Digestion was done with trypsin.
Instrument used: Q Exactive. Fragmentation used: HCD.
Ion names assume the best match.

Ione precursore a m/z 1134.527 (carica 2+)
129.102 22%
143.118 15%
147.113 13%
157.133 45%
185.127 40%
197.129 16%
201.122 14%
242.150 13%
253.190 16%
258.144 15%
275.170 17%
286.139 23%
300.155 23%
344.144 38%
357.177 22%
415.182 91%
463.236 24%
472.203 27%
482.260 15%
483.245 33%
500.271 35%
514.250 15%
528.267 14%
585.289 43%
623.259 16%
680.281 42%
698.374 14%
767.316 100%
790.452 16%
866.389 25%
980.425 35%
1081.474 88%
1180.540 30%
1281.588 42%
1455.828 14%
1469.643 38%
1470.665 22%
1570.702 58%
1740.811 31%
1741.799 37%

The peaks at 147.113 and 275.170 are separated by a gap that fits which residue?
A difference of 128.057 is observed; it matches glutamine (Q), residue mass 128.059.

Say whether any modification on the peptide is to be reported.
Yes - carbamidomethylation on C18.

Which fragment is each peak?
[(147.113, "y1 +K"), (275.170, "y2 +Q"), (463.236, "y4 +GM"), (623.259, "y5 +C[Carbamidomethyl]"), (680.281, "y6 +G"), (767.316, "y7 +S"), (866.389, "y8 +V"), (980.425, "y9 +N"), (1081.474, "y10 +T"), (1180.540, "y11 +V"), (1281.588, "y12 +T"), (1469.643, "y14 +GM"), (1570.702, "y15 +T"), (1740.811, "y17 +GI"), (185.127, "b2 +AL"), (300.155, "b3 +D"), (415.182, "b4 +D"), (528.267, "b5 +I"), (585.289, "b6 +G"), (698.374, "b7 +I"), (129.102, "y1-H2O"), (258.144, "y2-NH3"), (157.133, "a2"), (500.271, "a5"), (201.122, "TV internal"), (286.139, "DIG internal"), (344.144, "LDD internal")]

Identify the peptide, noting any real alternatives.
ALDDIGITGMTVTNVSGC[Carbamidomethyl]GMQK
Match probability: 90%

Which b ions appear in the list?
b2, b3, b4, b5, b6 and b7.

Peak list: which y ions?
y1, y2, y4, y5, y6, y7, y8, y9, y10, y11, y12, y14, y15 and y17.